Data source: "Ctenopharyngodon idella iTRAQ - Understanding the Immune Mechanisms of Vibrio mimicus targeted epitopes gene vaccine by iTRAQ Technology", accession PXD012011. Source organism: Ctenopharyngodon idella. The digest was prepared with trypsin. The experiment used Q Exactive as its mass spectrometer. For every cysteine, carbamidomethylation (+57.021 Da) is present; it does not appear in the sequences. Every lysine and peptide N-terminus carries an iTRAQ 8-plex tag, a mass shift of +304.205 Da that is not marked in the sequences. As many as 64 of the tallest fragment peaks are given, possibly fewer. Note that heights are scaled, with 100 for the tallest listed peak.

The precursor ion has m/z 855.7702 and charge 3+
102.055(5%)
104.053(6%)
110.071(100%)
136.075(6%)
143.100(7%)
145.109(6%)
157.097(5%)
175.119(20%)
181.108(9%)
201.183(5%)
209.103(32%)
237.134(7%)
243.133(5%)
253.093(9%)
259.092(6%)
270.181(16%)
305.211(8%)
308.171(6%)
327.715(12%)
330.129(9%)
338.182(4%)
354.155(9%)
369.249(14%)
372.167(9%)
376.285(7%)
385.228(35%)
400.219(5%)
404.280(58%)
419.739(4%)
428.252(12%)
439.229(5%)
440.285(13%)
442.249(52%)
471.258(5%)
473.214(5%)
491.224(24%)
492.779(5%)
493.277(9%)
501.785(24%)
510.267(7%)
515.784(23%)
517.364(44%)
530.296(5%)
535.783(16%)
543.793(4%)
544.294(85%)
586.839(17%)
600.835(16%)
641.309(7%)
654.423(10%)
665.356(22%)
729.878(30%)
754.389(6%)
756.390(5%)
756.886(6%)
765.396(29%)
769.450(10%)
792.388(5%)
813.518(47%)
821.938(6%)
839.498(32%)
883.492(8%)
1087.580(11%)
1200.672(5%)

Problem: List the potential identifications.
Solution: VIHDNFGIEEALMTTVHAYT
Estimated probability: 99%
Alternatives: none in contention

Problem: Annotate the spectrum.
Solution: 102.055: y1-18 | 104.053: imm M | 110.071: imm H | 136.075: imm Y | 181.108: internal HA-28 | 209.103: internal HA | 237.134: internal VH | 243.133: internal IE | 253.093: internal HD | 259.092: internal EE | 305.211: tag ion | 308.171: internal VHA | 327.715: b3^2 | 330.129: internal EEA | 338.182: internal TVH | 372.167: internal HAY | 376.285: a1 | 385.228: b4^2 | 404.280: b1 | 439.229: internal TTVH | 442.249: b5^2 | 473.214: y4-18 | 491.224: y4 | 515.784: b6^2 | 517.364: b2 | 535.783: b7-17^2 | 544.294: b7^2 | 600.835: b8^2 | 654.423: b3 | 665.356: b9^2 | 729.878: b10^2 | 756.390: b11-18^2 | 756.886: b11-17^2 | 765.396: b11^2 | 769.450: b4 | 792.388: y7 | 821.938: b12^2 | 883.492: b5 | 1087.580: b7 | 1200.672: b8